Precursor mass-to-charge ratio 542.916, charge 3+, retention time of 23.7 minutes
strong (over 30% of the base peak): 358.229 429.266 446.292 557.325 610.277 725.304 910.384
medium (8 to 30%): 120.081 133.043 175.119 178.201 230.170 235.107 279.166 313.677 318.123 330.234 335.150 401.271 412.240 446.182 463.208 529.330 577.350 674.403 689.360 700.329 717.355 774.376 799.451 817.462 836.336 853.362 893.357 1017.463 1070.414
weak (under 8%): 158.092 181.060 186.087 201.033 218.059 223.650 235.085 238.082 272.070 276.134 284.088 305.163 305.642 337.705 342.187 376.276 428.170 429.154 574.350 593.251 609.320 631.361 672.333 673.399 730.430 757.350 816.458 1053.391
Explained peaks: 120.08 is immonium F, 133.04 is immonium C(cam), 158.09 is y1-NH3, 175.12 is y1, 186.09 is internal-GQ, 218.06 is internal-C(+57.02)G, 230.17 is intact tag, 276.13 is internal-FQ, 305.64 is y4²⁺, 318.12 is y2-NH3, 330.23 is a1, 335.15 is y2, 358.23 is b1, 401.27 is a2, 412.24 is b2-NH3, 429.27 is b2, 446.18 is y3-NH3, 463.21 is y3, 529.33 is a3, 557.33 is b3, 593.25 is y4-NH3, 610.28 is y4, 689.36 is a4, 700.33 is b4-NH3, 717.36 is b4, 725.30 is y5, 757.35 is b5-NH3, 774.38 is b5, 836.34 is y6-NH3, 853.36 is y6, 893.36 is y7-NH3, 910.38 is y7, 1017.46 is b7, 1053.39 is y8-NH3, 1070.41 is y8
Interpretation: (+229.16)-QAQC(+57.02)GQDFQC(+57.02)R
Confidence: secure, 99%
Modifications: a TMT 6/10/11-plex tag on the N-terminus, carbamidomethylation on C4 and carbamidomethylation on C10
Chemical formula: C62[13C]4H104N21[15N]O22S2
Calculated monoisotopic mass: 1625.7241 Da
Backbone bonds with an ion: 10 of 10
Source protein: Complement component C8 alpha chain (C8a, Q8K182)
Protein's organism: Mus musculus
Observed mass: 1625.726 Da
Order not fixed by the main ion series: none
Probable second peptide in the scan: (+229.16)-TVNSVSHPGSGK(+229.16)/3 at m/z 543.31, with 376.28 is y1, 577.35 is y4, 631.36 is b4, 674.40 is y5, 730.43 is b5, 817.46 is b6

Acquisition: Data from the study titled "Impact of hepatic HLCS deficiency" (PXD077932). The analysed material came from Mus musculus. Recorded for this sample: run type: fraction series; material: liver; genotype: Hlcs floxed; time: 24 h fasted; tmt mix: eGFP-injected control and iCre-injected Hlcs liver knockout; fraction: 3. For digestion, trypsin was used. Instrument: Orbitrap Fusion Lumos; fragmentation: HCD.